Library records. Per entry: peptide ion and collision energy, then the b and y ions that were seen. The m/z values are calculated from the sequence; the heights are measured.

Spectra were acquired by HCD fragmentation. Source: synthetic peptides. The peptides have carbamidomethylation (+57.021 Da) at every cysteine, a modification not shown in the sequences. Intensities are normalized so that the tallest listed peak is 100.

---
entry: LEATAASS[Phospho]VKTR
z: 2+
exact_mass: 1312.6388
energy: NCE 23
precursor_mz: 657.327
mz: [175.119, 243.134, 276.167, 314.171, 404.262, 415.219, 486.256, 500.745, 503.330, 536.263, 557.293, 600.785, 757.360, 828.398, 899.435, 1000.482, 1071.519, 1139.534]
ab: [16, 40, 19, 15, 8, 17, 8, 29, 7, 100, 7, 24, 21, 22, 28, 12, 23, 6]
annotation: ["y_1", "b_2", "y_2", "b_3", "y_3", "b_4", "b_5", "y_9 2+", "y_4", "y_10 2+", "b_6", "y_11 2+", "y_6", "y_7", "y_8", "y_9", "y_10", "b_11"]

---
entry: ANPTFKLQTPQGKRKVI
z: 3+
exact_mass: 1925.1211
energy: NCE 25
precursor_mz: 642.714
mz: [186.087, 384.188, 463.301, 513.825, 577.854, 634.396, 698.443, 700.483, 771.978, 822.501, 871.028, 925.594]
ab: [44, 3, 15, 5, 5, 18, 13, 5, 21, 15, 100, 8]
annotation: ["b_2", "b_4", "y_8 2+", "y_9 2+", "y_10 2+", "y_11 2+", "y_12 2+", "y_6", "y_13 2+", "y_14 2+", "y_15 2+", "y_8"]

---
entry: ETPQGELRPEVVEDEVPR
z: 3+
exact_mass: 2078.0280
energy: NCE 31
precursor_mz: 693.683
mz: [175.119, 231.098, 272.172, 371.240, 500.283, 584.796, 615.310, 662.846, 719.388, 744.352, 783.910, 812.420, 843.421, 876.450, 924.976, 942.489, 1168.584]
ab: [6, 7, 8, 6, 17, 2, 10, 7, 27, 10, 8, 100, 8, 56, 81, 2, 9]
annotation: ["y_1", "b_2", "y_2", "y_3", "y_4", "y_10 2+", "y_5", "y_11 2+", "y_12 2+", "y_6", "y_13 2+", "y_14 2+", "y_7", "y_15 2+", "y_16 2+", "y_8", "y_10"]

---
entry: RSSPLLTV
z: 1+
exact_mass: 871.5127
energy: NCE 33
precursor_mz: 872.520
mz: [219.134, 244.140, 331.172, 541.309, 542.355, 654.393, 755.441]
ab: [21, 41, 100, 43, 70, 49, 89]
annotation: ["y_2", "b_2", "b_3", "b_5", "y_5", "b_6", "b_7"]

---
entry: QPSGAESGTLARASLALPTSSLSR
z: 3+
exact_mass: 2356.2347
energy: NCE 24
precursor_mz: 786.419
mz: [374.203, 430.745, 650.347, 715.410, 747.400, 749.386, 771.952, 822.476, 850.986, 860.484, 894.502, 931.521, 959.024, 994.542, 1023.053, 1066.569]
ab: [30, 7, 4, 7, 100, 7, 4, 4, 22, 11, 37, 11, 33, 7, 4, 15]
annotation: ["y_7 2+", "y_8 2+", "y_6", "y_14 2+", "y_7", "b_16 2+", "y_15 2+", "y_16 2+", "y_17 2+", "y_8", "y_18 2+", "y_9", "y_19 2+", "y_20 2+", "y_21 2+", "y_22 2+"]

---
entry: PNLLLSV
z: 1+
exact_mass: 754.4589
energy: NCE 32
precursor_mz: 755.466
mz: [205.118, 212.103, 318.202, 325.187, 438.271, 551.355, 638.387]
ab: [2, 47, 2, 100, 48, 12, 4]
annotation: ["y_2", "b_2", "y_3", "b_3", "b_4", "b_5", "b_6"]

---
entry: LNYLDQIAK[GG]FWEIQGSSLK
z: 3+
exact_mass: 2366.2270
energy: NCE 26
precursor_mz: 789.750
mz: [147.113, 228.134, 260.197, 310.174, 347.229, 366.716, 391.198, 434.261, 491.282, 504.282, 524.277, 587.317, 597.811, 619.341, 660.851, 718.880, 732.425, 747.367, 753.891, 754.399, 810.941, 818.412, 860.451, 861.468, 874.970, 931.488, 932.484, 938.983, 989.026, 1047.547, 1070.557, 1127.579, 1173.626, 1194.615, 1320.695, 1436.753, 1507.790, 1620.874]
ab: [9, 100, 5, 1, 12, 5, 59, 7, 44, 11, 15, 7, 11, 52, 3, 34, 64, 16, 7, 39, 17, 18, 18, 96, 17, 14, 68, 3, 57, 75, 76, 21, 8, 50, 8, 10, 12, 3]
annotation: ["y_1", "b_2", "y_2", "y_6 2+", "y_3", "y_7 2+", "b_3", "y_4", "y_5", "b_4", "y_9 2+", "b_9 2+", "y_10 2+", "y_6", "b_10 2+", "y_11 2+", "y_7", "b_6", "b_11 2+", "y_12 2+", "y_13 2+", "b_12 2+", "b_7", "y_8", "y_14 2+", "b_8", "y_15 2+", "b_14 2+", "y_16 2+", "y_9", "y_17 2+", "y_18 2+", "b_9", "y_10", "b_10", "y_11", "y_12", "y_13"]

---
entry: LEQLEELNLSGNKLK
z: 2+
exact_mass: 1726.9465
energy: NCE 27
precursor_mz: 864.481
mz: [147.113, 243.134, 260.197, 371.193, 388.292, 484.277, 502.335, 559.356, 613.319, 622.846, 646.388, 679.388, 742.362, 743.417, 759.472, 791.428, 807.938, 873.515, 969.489, 986.599, 1082.573, 1115.642, 1169.605, 1244.684, 1357.769, 1485.827, 1581.848]
ab: [18, 27, 17, 100, 5, 28, 6, 24, 24, 5, 44, 13, 21, 79, 23, 5, 30, 67, 14, 48, 12, 63, 4, 82, 45, 14, 11]
annotation: ["y_1", "b_2", "y_2", "b_3", "y_3", "b_4", "y_4", "y_5", "b_5", "y_11 2+", "y_6", "y_12 2+", "b_6", "y_13 2+", "y_7", "b_14 2+", "y_14 2+", "y_8", "b_8", "y_9", "b_9", "y_10", "b_10", "y_11", "y_12", "y_13", "b_14"]

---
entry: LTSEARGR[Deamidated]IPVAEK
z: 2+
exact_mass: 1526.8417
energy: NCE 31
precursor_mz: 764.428
mz: [147.113, 215.139, 276.155, 347.193, 436.733, 446.261, 493.275, 541.801, 543.314, 549.325, 591.336, 626.854, 656.398, 658.352, 691.375, 707.886, 715.373, 870.504, 872.458, 985.543, 1097.643, 1181.664, 1252.701, 1381.743]
ab: [31, 7, 31, 62, 5, 4, 10, 9, 100, 6, 6, 6, 18, 8, 1, 4, 1, 2, 14, 80, 2, 29, 19, 16]
annotation: ["y_1", "b_2", "y_2", "y_3", "b_8 2+", "y_4", "b_9 2+", "b_10 2+", "y_5", "y_10 2+", "b_11 2+", "b_12 2+", "y_6", "b_6", "b_13 2+", "y_13 2+", "b_7", "y_8", "b_8", "b_9", "y_10", "b_11", "b_12", "b_13"]

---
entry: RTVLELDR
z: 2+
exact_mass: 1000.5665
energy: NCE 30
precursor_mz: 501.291
mz: [175.119, 258.156, 290.146, 357.224, 403.230, 470.309, 532.273, 599.351, 645.357, 712.435, 744.425, 827.462, 845.473]
ab: [100, 1, 2, 5, 22, 9, 2, 37, 10, 14, 15, 85, 37]
annotation: ["y_1", "b_2", "y_2", "b_3", "y_3", "b_4", "y_4", "b_5", "y_5", "b_6", "y_6", "b_7", "y_7"]

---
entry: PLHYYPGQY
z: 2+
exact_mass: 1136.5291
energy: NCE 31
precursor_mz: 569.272
mz: [182.081, 211.144, 310.140, 337.668, 348.203, 367.161, 386.195, 414.706, 464.214, 478.735, 511.266, 627.277, 674.330, 771.382, 828.404, 956.462]
ab: [70, 4, 8, 9, 32, 6, 10, 8, 46, 9, 58, 6, 100, 8, 48, 35]
annotation: ["y_1", "b_2", "y_2", "b_5 2+", "b_3", "y_3", "b_6 2+", "b_7 2+", "y_4", "b_8 2+", "b_4", "y_5", "b_5", "b_6", "b_7", "b_8"]

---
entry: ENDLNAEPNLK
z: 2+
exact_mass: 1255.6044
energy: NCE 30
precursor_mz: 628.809
mz: [147.113, 244.093, 260.197, 359.120, 374.240, 471.293, 472.204, 600.335, 671.372, 785.415, 898.499, 1013.526]
ab: [14, 8, 8, 19, 4, 100, 3, 19, 43, 81, 25, 25]
annotation: ["y_1", "b_2", "y_2", "b_3", "y_3", "y_4", "b_4", "y_5", "y_6", "y_7", "y_8", "y_9"]

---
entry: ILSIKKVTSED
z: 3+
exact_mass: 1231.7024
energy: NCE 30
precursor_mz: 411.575
mz: [134.045, 227.175, 263.087, 314.207, 350.119, 403.716, 460.258, 503.774, 560.316, 678.330, 806.425]
ab: [100, 24, 8, 6, 6, 5, 15, 55, 71, 9, 22]
annotation: ["y_1", "b_2", "y_2", "b_3", "y_3", "y_7 2+", "y_8 2+", "y_9 2+", "y_10 2+", "y_6", "y_7"]

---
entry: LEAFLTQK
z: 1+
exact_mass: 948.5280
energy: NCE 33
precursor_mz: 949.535
mz: [147.113, 243.134, 275.171, 314.171, 376.219, 461.239, 489.303, 574.324, 636.372, 675.371, 707.409, 803.430, 836.451]
ab: [10, 49, 24, 98, 100, 49, 45, 14, 26, 10, 34, 4, 5]
annotation: ["y_1", "b_2", "y_2", "b_3", "y_3", "b_4", "y_4", "b_5", "y_5", "b_6", "y_6", "b_7", "y_7"]